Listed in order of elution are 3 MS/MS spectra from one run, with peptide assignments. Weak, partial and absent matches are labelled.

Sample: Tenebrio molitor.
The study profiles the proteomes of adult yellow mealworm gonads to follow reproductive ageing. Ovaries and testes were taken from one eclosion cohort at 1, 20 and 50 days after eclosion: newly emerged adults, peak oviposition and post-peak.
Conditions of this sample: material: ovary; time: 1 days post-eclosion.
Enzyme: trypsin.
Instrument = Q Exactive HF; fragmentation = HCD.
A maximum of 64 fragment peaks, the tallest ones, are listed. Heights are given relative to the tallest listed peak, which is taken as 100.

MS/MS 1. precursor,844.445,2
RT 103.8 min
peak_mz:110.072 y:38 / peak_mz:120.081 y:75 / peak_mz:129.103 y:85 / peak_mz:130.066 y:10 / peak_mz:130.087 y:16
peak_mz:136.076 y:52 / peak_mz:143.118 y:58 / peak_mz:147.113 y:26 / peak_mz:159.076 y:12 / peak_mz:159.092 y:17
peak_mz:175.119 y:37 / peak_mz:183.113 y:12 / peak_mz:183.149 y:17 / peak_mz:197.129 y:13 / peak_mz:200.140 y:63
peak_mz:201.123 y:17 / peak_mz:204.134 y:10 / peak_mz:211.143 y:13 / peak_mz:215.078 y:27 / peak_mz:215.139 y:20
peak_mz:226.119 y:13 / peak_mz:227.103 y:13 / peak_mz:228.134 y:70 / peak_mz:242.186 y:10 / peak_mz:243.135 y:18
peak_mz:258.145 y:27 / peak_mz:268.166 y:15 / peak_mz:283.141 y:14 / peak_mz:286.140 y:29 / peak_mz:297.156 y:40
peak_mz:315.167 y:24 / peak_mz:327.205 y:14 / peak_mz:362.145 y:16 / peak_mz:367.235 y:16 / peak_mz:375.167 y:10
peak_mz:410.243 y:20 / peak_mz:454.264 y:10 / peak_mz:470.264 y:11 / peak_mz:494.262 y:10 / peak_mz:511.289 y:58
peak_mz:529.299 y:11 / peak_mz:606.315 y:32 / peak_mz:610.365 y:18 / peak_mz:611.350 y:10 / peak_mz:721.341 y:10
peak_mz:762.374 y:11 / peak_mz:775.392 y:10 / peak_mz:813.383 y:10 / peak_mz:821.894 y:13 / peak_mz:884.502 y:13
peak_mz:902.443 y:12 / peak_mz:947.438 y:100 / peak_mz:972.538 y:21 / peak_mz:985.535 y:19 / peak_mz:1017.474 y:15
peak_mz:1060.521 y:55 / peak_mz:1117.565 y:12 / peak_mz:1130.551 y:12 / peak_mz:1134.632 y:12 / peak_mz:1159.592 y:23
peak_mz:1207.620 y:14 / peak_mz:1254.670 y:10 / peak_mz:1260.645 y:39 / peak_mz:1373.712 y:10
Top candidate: [Carbamidomethyl]-LGSITVLPEDFHFR
Reliability: more likely than not, 70%
Observed mass: 1686.875 Da
Peak annotations:
peak_mz:110.072 y:38 id:imm. H / peak_mz:120.081 y:75 id:imm. F / peak_mz:129.103 y:85 id:unknown / peak_mz:130.066 y:10 id:unknown / peak_mz:130.087 y:16 id:unknown
peak_mz:136.076 y:52 id:unknown / peak_mz:143.118 y:58 id:a1 / peak_mz:147.113 y:26 id:unknown / peak_mz:159.076 y:12 id:unknown / peak_mz:159.092 y:17 id:unknown
peak_mz:175.119 y:37 id:y1 / peak_mz:183.113 y:12 id:int(SI-H2O) / peak_mz:183.149 y:17 id:int(LP-CO) / peak_mz:197.129 y:13 id:int(IT-H2O) / peak_mz:200.140 y:63 id:a2
peak_mz:201.123 y:17 id:int(SI) / peak_mz:204.134 y:10 id:unknown / peak_mz:211.143 y:13 id:int(LP) / peak_mz:215.078 y:27 id:unknown / peak_mz:215.139 y:20 id:int(IT)
peak_mz:226.119 y:13 id:unknown / peak_mz:227.103 y:13 id:int(PE) / peak_mz:228.134 y:70 id:b2 / peak_mz:242.186 y:10 id:unknown / peak_mz:243.135 y:18 id:unknown
peak_mz:258.145 y:27 id:int(GSI) / peak_mz:268.166 y:15 id:unknown / peak_mz:283.141 y:14 id:unknown / peak_mz:286.140 y:29 id:unknown / peak_mz:297.156 y:40 id:b3-H2O
peak_mz:315.167 y:24 id:b3 / peak_mz:327.205 y:14 id:unknown / peak_mz:362.145 y:16 id:unknown / peak_mz:367.235 y:16 id:unknown / peak_mz:375.167 y:10 id:unknown
peak_mz:410.243 y:20 id:b4-H2O / peak_mz:454.264 y:10 id:unknown / peak_mz:470.264 y:11 id:unknown / peak_mz:494.262 y:10 id:unknown / peak_mz:511.289 y:58 id:b5-H2O
peak_mz:529.299 y:11 id:b5 / peak_mz:606.315 y:32 id:y4 / peak_mz:610.365 y:18 id:unknown / peak_mz:611.350 y:10 id:unknown / peak_mz:721.341 y:10 id:y5
peak_mz:762.374 y:11 id:unknown / peak_mz:775.392 y:10 id:unknown / peak_mz:813.383 y:10 id:unknown / peak_mz:821.894 y:13 id:unknown / peak_mz:884.502 y:13 id:unknown
peak_mz:902.443 y:12 id:unknown / peak_mz:947.438 y:100 id:y7 / peak_mz:972.538 y:21 id:unknown / peak_mz:985.535 y:19 id:unknown / peak_mz:1017.474 y:15 id:unknown
peak_mz:1060.521 y:55 id:y8 / peak_mz:1117.565 y:12 id:unknown / peak_mz:1130.551 y:12 id:unknown / peak_mz:1134.632 y:12 id:unknown / peak_mz:1159.592 y:23 id:y9
peak_mz:1207.620 y:14 id:unknown / peak_mz:1254.670 y:10 id:unknown / peak_mz:1260.645 y:39 id:y10 / peak_mz:1373.712 y:10 id:y11

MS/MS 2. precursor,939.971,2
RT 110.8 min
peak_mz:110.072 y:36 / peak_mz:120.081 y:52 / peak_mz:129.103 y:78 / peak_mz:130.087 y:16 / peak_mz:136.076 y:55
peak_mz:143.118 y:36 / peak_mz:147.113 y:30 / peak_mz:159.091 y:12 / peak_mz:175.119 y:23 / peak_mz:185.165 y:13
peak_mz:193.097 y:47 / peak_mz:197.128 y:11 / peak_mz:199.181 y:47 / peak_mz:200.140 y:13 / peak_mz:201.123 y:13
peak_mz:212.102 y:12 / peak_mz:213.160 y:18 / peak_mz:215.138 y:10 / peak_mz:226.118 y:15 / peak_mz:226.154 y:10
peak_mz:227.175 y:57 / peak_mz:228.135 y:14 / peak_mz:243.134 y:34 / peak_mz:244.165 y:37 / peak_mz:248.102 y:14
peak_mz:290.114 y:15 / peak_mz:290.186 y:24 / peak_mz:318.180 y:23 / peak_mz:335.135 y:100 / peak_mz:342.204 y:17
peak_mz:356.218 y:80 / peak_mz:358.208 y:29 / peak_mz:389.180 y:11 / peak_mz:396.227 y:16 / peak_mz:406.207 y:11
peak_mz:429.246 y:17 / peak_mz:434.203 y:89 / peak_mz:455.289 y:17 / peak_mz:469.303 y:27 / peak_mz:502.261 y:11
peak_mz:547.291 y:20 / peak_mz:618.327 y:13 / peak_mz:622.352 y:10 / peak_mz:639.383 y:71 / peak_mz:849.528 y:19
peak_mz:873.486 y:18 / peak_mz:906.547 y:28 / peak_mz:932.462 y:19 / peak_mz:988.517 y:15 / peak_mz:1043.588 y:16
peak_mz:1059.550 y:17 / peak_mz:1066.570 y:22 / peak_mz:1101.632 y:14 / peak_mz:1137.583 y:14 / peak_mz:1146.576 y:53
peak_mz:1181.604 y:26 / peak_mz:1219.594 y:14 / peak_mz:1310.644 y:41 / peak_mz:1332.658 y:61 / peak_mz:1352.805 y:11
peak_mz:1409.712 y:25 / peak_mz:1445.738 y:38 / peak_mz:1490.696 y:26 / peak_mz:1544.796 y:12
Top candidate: [Carbamidomethyl]-YNVLWSADEIQTGLGR
Reliability: more likely than not, 70%
Observed mass: 1877.927 Da
Peak annotations:
peak_mz:110.072 y:36 id:unknown / peak_mz:120.081 y:52 id:unknown / peak_mz:129.103 y:78 id:unknown / peak_mz:130.087 y:16 id:unknown / peak_mz:136.076 y:55 id:imm. Y
peak_mz:143.118 y:36 id:unknown / peak_mz:147.113 y:30 id:unknown / peak_mz:159.091 y:12 id:imm. W / peak_mz:175.119 y:23 id:y1 / peak_mz:185.165 y:13 id:unknown
peak_mz:193.097 y:47 id:a1 / peak_mz:197.128 y:11 id:unknown / peak_mz:199.181 y:47 id:unknown / peak_mz:200.140 y:13 id:unknown / peak_mz:201.123 y:13 id:unknown
peak_mz:212.102 y:12 id:unknown / peak_mz:213.160 y:18 id:unknown / peak_mz:215.138 y:10 id:unknown / peak_mz:226.118 y:15 id:unknown / peak_mz:226.154 y:10 id:unknown
peak_mz:227.175 y:57 id:unknown / peak_mz:228.135 y:14 id:int(GLG) / peak_mz:243.134 y:34 id:unknown / peak_mz:244.165 y:37 id:unknown / peak_mz:248.102 y:14 id:unknown
peak_mz:290.114 y:15 id:unknown / peak_mz:290.186 y:24 id:unknown / peak_mz:318.180 y:23 id:unknown / peak_mz:335.135 y:100 id:b2 / peak_mz:342.204 y:17 id:unknown
peak_mz:356.218 y:80 id:unknown / peak_mz:358.208 y:29 id:unknown / peak_mz:389.180 y:11 id:unknown / peak_mz:396.227 y:16 id:unknown / peak_mz:406.207 y:11 id:a3
peak_mz:429.246 y:17 id:unknown / peak_mz:434.203 y:89 id:b3 / peak_mz:455.289 y:17 id:unknown / peak_mz:469.303 y:27 id:unknown / peak_mz:502.261 y:11 id:unknown
peak_mz:547.291 y:20 id:b4 / peak_mz:618.327 y:13 id:unknown / peak_mz:622.352 y:10 id:unknown / peak_mz:639.383 y:71 id:unknown / peak_mz:849.528 y:19 id:unknown
peak_mz:873.486 y:18 id:y8 / peak_mz:906.547 y:28 id:unknown / peak_mz:932.462 y:19 id:unknown / peak_mz:988.517 y:15 id:y9 / peak_mz:1043.588 y:16 id:unknown
peak_mz:1059.550 y:17 id:y10 / peak_mz:1066.570 y:22 id:unknown / peak_mz:1101.632 y:14 id:unknown / peak_mz:1137.583 y:14 id:unknown / peak_mz:1146.576 y:53 id:y11
peak_mz:1181.604 y:26 id:unknown / peak_mz:1219.594 y:14 id:unknown / peak_mz:1310.644 y:41 id:unknown / peak_mz:1332.658 y:61 id:y12 / peak_mz:1352.805 y:11 id:unknown
peak_mz:1409.712 y:25 id:unknown / peak_mz:1445.738 y:38 id:y13 / peak_mz:1490.696 y:26 id:unknown / peak_mz:1544.796 y:12 id:y14

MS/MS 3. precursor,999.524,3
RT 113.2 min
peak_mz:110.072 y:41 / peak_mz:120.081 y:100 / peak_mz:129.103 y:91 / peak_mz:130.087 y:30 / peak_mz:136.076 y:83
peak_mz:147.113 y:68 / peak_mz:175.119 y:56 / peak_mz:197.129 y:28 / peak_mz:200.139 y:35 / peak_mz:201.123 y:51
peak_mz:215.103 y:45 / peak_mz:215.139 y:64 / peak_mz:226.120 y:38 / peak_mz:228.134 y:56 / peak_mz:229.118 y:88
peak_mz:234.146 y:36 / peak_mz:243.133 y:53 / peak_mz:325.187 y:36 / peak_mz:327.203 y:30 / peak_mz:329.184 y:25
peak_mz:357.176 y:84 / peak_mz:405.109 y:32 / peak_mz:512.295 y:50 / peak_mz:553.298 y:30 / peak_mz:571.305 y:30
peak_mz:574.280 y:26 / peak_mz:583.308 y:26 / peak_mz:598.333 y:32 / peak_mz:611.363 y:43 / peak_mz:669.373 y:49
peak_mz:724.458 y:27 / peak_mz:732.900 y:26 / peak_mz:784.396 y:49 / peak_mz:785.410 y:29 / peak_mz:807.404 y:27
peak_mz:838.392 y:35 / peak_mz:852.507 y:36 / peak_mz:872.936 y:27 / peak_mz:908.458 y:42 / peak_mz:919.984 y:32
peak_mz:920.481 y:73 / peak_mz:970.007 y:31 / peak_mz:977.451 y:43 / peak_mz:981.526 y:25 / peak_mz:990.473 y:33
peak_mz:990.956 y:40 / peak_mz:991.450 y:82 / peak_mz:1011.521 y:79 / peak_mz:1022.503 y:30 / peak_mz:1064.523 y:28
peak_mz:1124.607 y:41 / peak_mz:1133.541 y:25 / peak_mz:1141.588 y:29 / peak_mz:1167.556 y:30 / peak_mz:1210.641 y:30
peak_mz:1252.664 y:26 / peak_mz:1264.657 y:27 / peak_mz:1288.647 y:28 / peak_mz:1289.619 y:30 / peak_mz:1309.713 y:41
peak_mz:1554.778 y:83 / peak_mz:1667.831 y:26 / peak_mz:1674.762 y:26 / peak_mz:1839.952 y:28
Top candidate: LENLTLALSSSQAIGC[Carbamidomethyl]NVINIDAHNLSK via the M+1 peak
Reliability: highly likely, 90%
Formula: C127H215N37O44S
Intensity explained: 36%
Cleavages seen: 13 of 27
Observed mass: 2995.550 Da (M+1 peak)
Peak annotations:
peak_mz:110.072 y:41 id:imm. H / peak_mz:120.081 y:100 id:unknown / peak_mz:129.103 y:91 id:y1-H2O / peak_mz:130.087 y:30 id:y1-NH3 / peak_mz:136.076 y:83 id:unknown
peak_mz:147.113 y:68 id:y1 / peak_mz:175.119 y:56 id:unknown / peak_mz:197.129 y:28 id:unknown / peak_mz:200.139 y:35 id:unknown / peak_mz:201.123 y:51 id:unknown
peak_mz:215.103 y:45 id:unknown / peak_mz:215.139 y:64 id:a2 / peak_mz:226.120 y:38 id:unknown / peak_mz:228.134 y:56 id:unknown / peak_mz:229.118 y:88 id:unknown
peak_mz:234.146 y:36 id:y2 / peak_mz:243.133 y:53 id:b2 / peak_mz:325.187 y:36 id:unknown / peak_mz:327.203 y:30 id:int(NVI) / peak_mz:329.184 y:25 id:a3
peak_mz:357.176 y:84 id:b3 / peak_mz:405.109 y:32 id:unknown / peak_mz:512.295 y:50 id:unknown / peak_mz:553.298 y:30 id:b5-H2O / peak_mz:571.305 y:30 id:b5
peak_mz:574.280 y:26 id:unknown / peak_mz:583.308 y:26 id:unknown / peak_mz:598.333 y:32 id:y5 / peak_mz:611.363 y:43 id:unknown / peak_mz:669.373 y:49 id:y6
peak_mz:724.458 y:27 id:unknown / peak_mz:732.900 y:26 id:unknown / peak_mz:784.396 y:49 id:y7 / peak_mz:785.410 y:29 id:unknown / peak_mz:807.404 y:27 id:unknown
peak_mz:838.392 y:35 id:unknown / peak_mz:852.507 y:36 id:unknown / peak_mz:872.936 y:27 id:unknown / peak_mz:908.458 y:42 id:unknown / peak_mz:919.984 y:32 id:unknown
peak_mz:920.481 y:73 id:unknown / peak_mz:970.007 y:31 id:unknown / peak_mz:977.451 y:43 id:unknown / peak_mz:981.526 y:25 id:unknown / peak_mz:990.473 y:33 id:unknown
peak_mz:990.956 y:40 id:unknown / peak_mz:991.450 y:82 id:unknown / peak_mz:1011.521 y:79 id:y9 / peak_mz:1022.503 y:30 id:unknown / peak_mz:1064.523 y:28 id:y20^2
peak_mz:1124.607 y:41 id:y10 / peak_mz:1133.541 y:25 id:unknown / peak_mz:1141.588 y:29 id:unknown / peak_mz:1167.556 y:30 id:unknown / peak_mz:1210.641 y:30 id:unknown
peak_mz:1252.664 y:26 id:unknown / peak_mz:1264.657 y:27 id:unknown / peak_mz:1288.647 y:28 id:unknown / peak_mz:1289.619 y:30 id:unknown / peak_mz:1309.713 y:41 id:unknown
peak_mz:1554.778 y:83 id:y14 / peak_mz:1667.831 y:26 id:y15 / peak_mz:1674.762 y:26 id:unknown / peak_mz:1839.952 y:28 id:unknown